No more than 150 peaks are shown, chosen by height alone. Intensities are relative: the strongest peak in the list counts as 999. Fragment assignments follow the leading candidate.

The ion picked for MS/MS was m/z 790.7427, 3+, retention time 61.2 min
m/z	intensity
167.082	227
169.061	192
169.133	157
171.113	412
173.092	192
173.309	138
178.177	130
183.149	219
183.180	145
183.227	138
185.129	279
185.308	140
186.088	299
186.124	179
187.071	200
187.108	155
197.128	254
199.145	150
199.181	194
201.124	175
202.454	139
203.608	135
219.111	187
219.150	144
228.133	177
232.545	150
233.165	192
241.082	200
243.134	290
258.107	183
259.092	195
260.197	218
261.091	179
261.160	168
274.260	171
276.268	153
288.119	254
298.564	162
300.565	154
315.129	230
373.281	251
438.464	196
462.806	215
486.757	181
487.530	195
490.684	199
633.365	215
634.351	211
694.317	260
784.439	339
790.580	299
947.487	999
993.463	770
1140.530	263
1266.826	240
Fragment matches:
y2 +IK 260.197
y3 +L 373.281
y5 +ME 633.365
y8 +GQE 947.487
b2 +EQ 258.107
b6 694.317
b9 +IDA 993.463
b10 +F 1140.530
b2-NH3 241.082
internal AVG 228.133
internal GQE 315.129
Interpretation: EQLDHAIDAFIAVGQEMELIK (90%)
Precursor error: +5.3 ppm; Explained intensity: 30%; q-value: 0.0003; Source protein: 2-amino-3-ketobutyrate coenzyme A ligase (kbl, A0AAW4AR67); Taxon: Vibrio anguillarum; Measured neutral mass: 2369.206 Da

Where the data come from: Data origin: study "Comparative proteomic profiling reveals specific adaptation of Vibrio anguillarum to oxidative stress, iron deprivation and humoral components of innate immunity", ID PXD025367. The biological material was derived from Vibrio anguillarum. The sample was digested using trypsin. The spectra come from Q Exactive, and fragmentation was by HCD.